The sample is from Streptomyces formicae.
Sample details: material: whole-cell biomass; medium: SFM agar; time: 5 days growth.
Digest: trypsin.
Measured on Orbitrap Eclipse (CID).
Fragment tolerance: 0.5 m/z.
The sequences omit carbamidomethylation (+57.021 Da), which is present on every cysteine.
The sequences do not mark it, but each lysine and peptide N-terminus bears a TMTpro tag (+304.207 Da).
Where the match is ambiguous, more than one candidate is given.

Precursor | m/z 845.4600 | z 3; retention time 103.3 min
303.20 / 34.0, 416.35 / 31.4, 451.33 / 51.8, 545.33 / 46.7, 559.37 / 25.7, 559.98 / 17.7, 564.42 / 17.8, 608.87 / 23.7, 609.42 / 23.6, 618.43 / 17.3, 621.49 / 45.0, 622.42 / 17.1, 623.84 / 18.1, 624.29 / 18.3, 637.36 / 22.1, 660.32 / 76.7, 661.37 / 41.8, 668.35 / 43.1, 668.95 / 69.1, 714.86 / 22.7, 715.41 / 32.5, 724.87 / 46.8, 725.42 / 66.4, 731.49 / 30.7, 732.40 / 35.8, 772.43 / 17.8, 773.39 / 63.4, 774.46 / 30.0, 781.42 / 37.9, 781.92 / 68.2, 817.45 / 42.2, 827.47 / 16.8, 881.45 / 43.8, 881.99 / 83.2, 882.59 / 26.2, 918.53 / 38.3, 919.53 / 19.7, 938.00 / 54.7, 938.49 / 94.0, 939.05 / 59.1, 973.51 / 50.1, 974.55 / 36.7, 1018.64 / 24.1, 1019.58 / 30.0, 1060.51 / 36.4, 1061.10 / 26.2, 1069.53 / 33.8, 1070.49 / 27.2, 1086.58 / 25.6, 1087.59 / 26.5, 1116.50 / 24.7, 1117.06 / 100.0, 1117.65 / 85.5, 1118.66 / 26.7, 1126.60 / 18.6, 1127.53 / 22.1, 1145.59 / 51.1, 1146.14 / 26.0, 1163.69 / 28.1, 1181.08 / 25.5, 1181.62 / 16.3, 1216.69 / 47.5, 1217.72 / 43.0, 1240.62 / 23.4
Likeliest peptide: EGAVASVTTSGALLEAIDELGAR
Confidence in the match: 99%
Other candidates: nothing close
PTMs: only the fixed ones; Calculated monoisotopic mass: 2533.3560 Da; Intensity explained: 45%; Backbone bonds with an ion: 13 of 22; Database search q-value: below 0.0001; Neutral mass: 2533.358 Da; Order not shown by the fragments: E1-A5, S6-V7, T9-A12, E15-A16
Ion assignments:
  303.20 y3
  416.35 y4
  545.33 y5
  623.84 b11-H2O^2+
  660.32 y6
  668.35 b12^2+
  724.87 b13^2+
  732.40 b5
  772.43 b14-H2O^2+
  773.39 y7
  774.46 y7 isotope
  781.92 b14^2+
  827.47 y8-NH3
  881.45 b16^2+
  918.53 b7
  919.53 b7 isotope
  938.49 b17^2+
  973.51 y9
  974.55 y9 isotope
  1019.58 b8
  1060.51 b19^2+
  1086.58 y10
  1117.06 b20^2+
  1145.59 b21^2+
  1181.08 b22^2+
  1181.62 y11-H2O